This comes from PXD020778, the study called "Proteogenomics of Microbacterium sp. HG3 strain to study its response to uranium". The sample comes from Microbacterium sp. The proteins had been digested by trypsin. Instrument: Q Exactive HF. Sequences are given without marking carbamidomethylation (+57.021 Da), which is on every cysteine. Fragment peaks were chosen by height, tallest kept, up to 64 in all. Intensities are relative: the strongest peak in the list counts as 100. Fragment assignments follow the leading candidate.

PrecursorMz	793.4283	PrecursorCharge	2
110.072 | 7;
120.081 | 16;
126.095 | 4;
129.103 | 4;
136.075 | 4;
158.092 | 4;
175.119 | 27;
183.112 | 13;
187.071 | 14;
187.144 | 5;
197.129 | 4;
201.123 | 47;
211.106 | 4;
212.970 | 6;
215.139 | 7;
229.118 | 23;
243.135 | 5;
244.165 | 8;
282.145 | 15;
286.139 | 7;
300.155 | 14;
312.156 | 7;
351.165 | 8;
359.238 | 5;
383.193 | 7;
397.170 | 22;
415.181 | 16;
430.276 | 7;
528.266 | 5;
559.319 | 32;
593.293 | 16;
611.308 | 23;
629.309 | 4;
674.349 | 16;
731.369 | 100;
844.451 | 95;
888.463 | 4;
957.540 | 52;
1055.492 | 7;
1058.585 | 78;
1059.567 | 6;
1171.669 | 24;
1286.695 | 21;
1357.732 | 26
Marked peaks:
ion	m/z
y1	175.119
y3	359.238
y4	430.276
y5	559.319
y6	674.349
y7	731.369
y8	844.451
y9	957.540
y10	1058.585
y11	1171.669
y12	1286.695
y13	1357.732
b2	229.118
b3	300.155
b4	415.181
b5	528.266
b6	629.309
y1-NH3	158.092
b2-H2O	211.106
b3-H2O	282.145
b4-H2O	397.170
b6-H2O	611.308
a2	201.123
int AD	187.071
int LT-CO	187.144
int LT-H2O	197.129
int LT	215.139
int VAD	286.139
Candidate: EVADLTILGDEAAIR
How sure: 99%
Other candidates: none in contention
PTMs: none
Formula: C68H116N18O25
Monoisotopic mass: 1584.8359 Da
Precursor error: +3.9 ppm
Explained intensity: 85%
Bond coverage: 12 of 14
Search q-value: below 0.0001
Residues whose order the peaks leave open: E1-V2, A13-I14